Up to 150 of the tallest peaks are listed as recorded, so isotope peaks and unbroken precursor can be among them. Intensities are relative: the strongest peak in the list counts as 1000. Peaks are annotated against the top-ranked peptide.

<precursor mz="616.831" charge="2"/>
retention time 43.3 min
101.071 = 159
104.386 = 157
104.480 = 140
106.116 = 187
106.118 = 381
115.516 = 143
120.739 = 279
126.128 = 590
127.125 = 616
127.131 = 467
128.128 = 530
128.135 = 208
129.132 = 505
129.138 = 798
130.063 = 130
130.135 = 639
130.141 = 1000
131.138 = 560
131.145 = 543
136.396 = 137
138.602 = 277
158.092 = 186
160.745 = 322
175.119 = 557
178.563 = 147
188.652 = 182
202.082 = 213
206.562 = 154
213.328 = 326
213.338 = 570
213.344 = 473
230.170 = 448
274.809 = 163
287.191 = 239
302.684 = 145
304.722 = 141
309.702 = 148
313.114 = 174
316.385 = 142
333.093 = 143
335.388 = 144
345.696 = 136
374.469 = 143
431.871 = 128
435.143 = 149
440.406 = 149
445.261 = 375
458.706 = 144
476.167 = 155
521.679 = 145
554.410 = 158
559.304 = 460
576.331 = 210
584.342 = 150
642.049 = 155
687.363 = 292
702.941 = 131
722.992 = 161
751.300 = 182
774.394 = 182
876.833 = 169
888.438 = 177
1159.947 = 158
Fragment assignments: 175.12 is y(1) +R; 287.19 is b(1) +(+229.16)-G; 445.26 is b(3) +AS; 559.30 is b(4) +N; 687.36 is b(5) +Q; 774.39 is b(6) +S; 888.44 is b(7) +N; 158.09 is y(1)-NH3; 101.07 is Imm-Q; 230.17 is tag ion; 126.13 is tag reporter; 127.13 is tag reporter; 127.13 is tag reporter; 128.13 is tag reporter; 128.14 is tag reporter; 129.13 is tag reporter; 129.14 is tag reporter; 130.14 is tag reporter; 130.14 is tag reporter; 131.14 is tag reporter; 131.15 is tag reporter
Interpretation: (+229.16)-GASNQSNVAR
Match confidence: near certain
Elemental formula: C46[13C]4H86N17[15N]O18
Calculated monoisotopic mass: 1231.6472 Da
Matched intensity: 54%
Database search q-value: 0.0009
Protein match: LD23647p (Dmel\CG5787, Q9VK59)
Species: Drosophila melanogaster
Order taken from the database: A2-S3, V8-A9

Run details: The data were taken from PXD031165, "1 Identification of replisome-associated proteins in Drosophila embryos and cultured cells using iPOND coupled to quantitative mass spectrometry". The sample analysed here came from Drosophila melanogaster. Recorded for this sample: material: whole embryos; time: 3-5 h after egg laying (post-MZT); extract: iPOND streptavidin pull-down of EdU-labelled nascent chromatin; multiplexed conditions: EdU pulse and thymidine chase replicates. enzyme=trypsin. Fragmentation method: HCD.